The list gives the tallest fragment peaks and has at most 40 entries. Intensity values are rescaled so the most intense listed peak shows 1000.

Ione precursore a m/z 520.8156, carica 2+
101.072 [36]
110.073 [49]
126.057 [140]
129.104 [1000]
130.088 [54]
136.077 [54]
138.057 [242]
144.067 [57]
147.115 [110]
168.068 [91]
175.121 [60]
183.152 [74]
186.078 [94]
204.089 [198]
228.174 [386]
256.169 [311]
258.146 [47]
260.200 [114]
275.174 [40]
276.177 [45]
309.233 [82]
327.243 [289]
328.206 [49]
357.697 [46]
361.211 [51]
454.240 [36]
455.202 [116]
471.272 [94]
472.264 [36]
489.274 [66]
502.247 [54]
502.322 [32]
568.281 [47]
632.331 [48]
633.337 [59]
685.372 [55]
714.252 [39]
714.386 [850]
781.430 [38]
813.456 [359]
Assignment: VKVPQNDLK - very high, 99%
Formula: C46H81N13O14
Mass error: +13.5 ppm
Bond coverage: 5 of 8
Measured neutral mass: 1039.617 Da
Order not shown by the fragments: V1-K2, P4-Q5, N6-D7
Peak identities:
147.115	y(1)
260.200	y(2)
489.274	y(4)
714.386	y(6)
357.697	y(6)^2
813.456	y(7)
228.174	b(2)
327.243	b(3)
781.430	b(7)
129.104	y(1)-H2O
130.088	y(1)-NH3
309.233	b(3)-H2O
568.281	PQNDL internal
101.072	imm(Q)

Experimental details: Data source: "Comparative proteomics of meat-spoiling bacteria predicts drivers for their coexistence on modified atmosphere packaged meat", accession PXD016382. The enzyme used for digestion was trypsin. Tandem mass spectra were obtained on Q Exactive HF-X by means of HCD fragmentation.